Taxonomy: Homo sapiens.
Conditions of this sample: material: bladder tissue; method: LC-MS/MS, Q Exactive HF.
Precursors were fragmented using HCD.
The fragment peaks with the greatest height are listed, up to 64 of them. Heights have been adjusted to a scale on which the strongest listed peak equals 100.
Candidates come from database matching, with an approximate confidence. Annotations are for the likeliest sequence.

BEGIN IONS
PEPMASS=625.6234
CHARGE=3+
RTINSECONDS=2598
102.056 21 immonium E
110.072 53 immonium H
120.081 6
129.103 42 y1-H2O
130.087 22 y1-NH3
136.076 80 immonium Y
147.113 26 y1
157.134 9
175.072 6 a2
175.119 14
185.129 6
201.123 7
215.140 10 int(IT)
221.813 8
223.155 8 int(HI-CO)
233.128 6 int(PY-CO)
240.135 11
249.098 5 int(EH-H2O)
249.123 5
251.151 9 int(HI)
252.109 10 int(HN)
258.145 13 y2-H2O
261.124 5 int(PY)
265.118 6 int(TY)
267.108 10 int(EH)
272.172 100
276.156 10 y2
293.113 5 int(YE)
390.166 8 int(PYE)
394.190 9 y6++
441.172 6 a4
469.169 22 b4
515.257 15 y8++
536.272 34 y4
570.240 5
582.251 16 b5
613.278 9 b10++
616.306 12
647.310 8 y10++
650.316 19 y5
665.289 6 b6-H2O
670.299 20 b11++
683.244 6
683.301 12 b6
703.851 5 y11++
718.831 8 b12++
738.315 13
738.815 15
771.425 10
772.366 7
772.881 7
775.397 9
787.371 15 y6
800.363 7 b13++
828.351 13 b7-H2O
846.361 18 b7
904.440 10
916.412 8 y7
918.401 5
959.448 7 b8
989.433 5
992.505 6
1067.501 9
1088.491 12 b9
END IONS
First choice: N[Deamidated]SEHITYLEHNPYEK (prob. 0.99)
Molecular formula: C83H119N21O29; Calculated monoisotopic mass: 1873.8483 Da; Share of listed intensity explained: 69%; Bond coverage: 11 of 14; Measured neutral mass: 1873.848 Da